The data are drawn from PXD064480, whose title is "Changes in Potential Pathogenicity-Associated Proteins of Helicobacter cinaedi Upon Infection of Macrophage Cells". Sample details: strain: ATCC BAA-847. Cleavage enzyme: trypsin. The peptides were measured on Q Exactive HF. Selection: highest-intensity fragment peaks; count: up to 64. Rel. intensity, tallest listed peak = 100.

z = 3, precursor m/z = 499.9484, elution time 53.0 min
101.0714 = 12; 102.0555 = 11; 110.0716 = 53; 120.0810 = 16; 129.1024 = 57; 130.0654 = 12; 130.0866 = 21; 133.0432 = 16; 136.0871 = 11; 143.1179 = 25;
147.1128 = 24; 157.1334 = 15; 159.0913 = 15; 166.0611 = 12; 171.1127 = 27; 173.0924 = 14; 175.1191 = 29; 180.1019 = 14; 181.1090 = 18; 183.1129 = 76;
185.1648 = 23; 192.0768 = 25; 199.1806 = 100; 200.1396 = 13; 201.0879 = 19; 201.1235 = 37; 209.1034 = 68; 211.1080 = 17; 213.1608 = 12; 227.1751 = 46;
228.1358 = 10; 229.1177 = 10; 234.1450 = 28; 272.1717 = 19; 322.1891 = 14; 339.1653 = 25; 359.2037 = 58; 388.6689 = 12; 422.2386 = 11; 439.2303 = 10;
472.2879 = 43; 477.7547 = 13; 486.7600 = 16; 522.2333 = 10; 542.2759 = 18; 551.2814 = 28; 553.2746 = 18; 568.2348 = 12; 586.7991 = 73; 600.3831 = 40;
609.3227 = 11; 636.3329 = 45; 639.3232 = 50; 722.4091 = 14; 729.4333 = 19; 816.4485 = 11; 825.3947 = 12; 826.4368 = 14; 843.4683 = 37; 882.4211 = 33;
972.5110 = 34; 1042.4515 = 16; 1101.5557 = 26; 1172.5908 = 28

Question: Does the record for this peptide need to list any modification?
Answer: No.

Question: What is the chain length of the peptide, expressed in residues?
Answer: 13 residues.

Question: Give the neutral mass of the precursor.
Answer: Mass (neutral) 1496.823 Da, computed as (m/z − 1.00728) × 3.

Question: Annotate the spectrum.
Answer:
102.0555,imm(E)
143.1179,VA-CO internal
171.1127,VA internal
173.0924,AE-CO internal
175.1191,y1
183.1129,IS-H2O internal
185.1648,LV-CO internal
199.1806,a2
201.0879,AE internal
201.1235,IS internal
213.1608,LV internal
227.1751,b2
228.1358,y4-NH3++
272.1717,y2
359.2037,y3
422.2386,y7++
472.2879,y4
477.7547,y8-H2O++
486.7600,y8++
542.2759,y9-H2O++
551.2814,y9++
586.7991,y10++
600.3831,y5
636.3329,y11++
826.4368,y7-NH3
843.4683,y7
972.5110,y8
1101.5557,y9
1172.5908,y10

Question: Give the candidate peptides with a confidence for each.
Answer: ILVAEENEKISPR 0.99

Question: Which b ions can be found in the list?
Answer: b2.

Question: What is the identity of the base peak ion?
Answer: Peak m/z 199.1806 -> a2: the first 2 residues (IL), charge 1+, minus CO.

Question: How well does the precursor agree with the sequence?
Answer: Calc. m/z 499.9472, error +2.3 ppm.

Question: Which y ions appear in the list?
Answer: y1, y2, y3, y4, y5, y7, y8, y9, y10 and y11.